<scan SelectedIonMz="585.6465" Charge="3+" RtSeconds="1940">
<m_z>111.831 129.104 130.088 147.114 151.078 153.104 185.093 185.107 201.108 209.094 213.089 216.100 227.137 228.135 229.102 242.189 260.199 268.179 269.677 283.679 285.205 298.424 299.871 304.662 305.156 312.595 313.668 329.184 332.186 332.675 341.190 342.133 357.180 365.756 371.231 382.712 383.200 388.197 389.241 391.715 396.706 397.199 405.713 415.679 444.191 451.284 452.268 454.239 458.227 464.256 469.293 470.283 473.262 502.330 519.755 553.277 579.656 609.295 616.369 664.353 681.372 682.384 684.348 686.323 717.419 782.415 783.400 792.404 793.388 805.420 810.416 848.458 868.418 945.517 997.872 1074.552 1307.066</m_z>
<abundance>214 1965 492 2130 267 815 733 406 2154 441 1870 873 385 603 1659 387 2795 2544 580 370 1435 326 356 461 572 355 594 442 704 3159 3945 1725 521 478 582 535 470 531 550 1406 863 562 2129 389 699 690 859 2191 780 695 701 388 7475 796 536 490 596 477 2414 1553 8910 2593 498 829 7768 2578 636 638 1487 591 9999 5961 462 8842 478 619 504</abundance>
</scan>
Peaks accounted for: 147.114 y1 +K, 260.199 y2 +L, 389.241 y3 +E, 502.330 y4 +L, 616.369 y5 +N, 717.419 y6 +T, 848.458 y7 +M, 945.517 y8 +P, 473.262 y8²⁺, 1074.552 y9 +E, 285.205 b2 +KR, 469.293 b4 +PS, 283.679 b5²⁺ +P, 681.372 b6 +D, 341.190 b6²⁺, 810.416 b7 +E, 405.713 b7²⁺, 454.239 b8²⁺ +P, 519.755 b9²⁺ +M, 129.104 y1-H2O, 130.088 y1-NH3, 242.189 y2-H2O, 371.231 y3-H2O, 464.256 y8-H2O²⁺, 268.179 b2-NH3, 451.284 b4-H2O, 452.268 b4-NH3, 664.353 b6-NH3, 332.186 b6-H2O²⁺, 332.675 b6-NH3²⁺, 792.404 b7-H2O, 793.388 b7-NH3, 396.706 b7-H2O²⁺, 397.199 b7-NH3²⁺, 185.093 int. PS, 201.108 int. PM-CO, 213.089 int. PD, 216.100 int. TN, 228.135 int. NL, 229.102 int. PM, 329.184 int. TNL, 342.133 int. PDE, 357.180 int. NLE, 444.191 int. PMTN, 458.227 int. TNLE, 686.323 int. PMTNLE
Candidate: KRPSPDEPMTNLELK
ID confidence: 0.99
Molecular formula: C75H127N21O25S; Calculated monoisotopic mass: 1753.9033 Da; Intensity explained: 83%; Neutral mass: 1753.918 Da; Order not shown by the fragments: K1-R2, P3-S4

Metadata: This one is from Homo sapiens. Fragmentation used: HCD.